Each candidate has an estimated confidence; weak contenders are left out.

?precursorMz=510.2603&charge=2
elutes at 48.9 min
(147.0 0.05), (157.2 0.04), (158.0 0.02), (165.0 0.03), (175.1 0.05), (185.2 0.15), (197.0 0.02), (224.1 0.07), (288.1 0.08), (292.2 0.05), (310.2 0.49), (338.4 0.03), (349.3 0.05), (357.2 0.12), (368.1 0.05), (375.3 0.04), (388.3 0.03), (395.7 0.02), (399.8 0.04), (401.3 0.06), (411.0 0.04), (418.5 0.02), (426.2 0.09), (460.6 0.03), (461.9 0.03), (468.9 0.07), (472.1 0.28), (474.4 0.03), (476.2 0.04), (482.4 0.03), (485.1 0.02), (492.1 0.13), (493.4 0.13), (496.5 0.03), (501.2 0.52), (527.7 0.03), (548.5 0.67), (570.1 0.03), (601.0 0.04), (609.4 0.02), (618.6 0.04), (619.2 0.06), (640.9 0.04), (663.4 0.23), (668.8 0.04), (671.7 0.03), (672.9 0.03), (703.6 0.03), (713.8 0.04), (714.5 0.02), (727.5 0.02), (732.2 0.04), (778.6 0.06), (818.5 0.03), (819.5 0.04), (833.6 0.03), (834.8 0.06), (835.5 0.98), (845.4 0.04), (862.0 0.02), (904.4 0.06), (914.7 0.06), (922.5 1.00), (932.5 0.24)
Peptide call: PSGDDFILR (99%)
Molecular formula: C45H70N12O15; Theoretical neutral mass: 1018.5084 Da; Explained intensity: 64%; Cleavages seen: 8 of 8; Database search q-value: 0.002; Protein: Beta-galactosidase (SAMN02745229_03263, A0A1M6C3T4); Residues the ladder does not order: none
Fragment matches: 922.5 y8, 835.5 y7, 548.5 y4, 501.2 parent-H2O++, 472.1 b5, 663.4 y5, 185.2 b2, 357.2 b4, 288.1 y2, 224.1 b3-H2O, 904.4 y8-H2O, 619.2 b6, 778.6 y6, 401.3 y3, 175.1 y1, 845.4 b8, 732.2 b7, 818.5 y7-NH3

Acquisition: Sample conditions: medium: YCFA medium. Proteins were digested with trypsin. The method of fragmentation was CID. The fragment scans are low resolution (about ±0.5 m/z).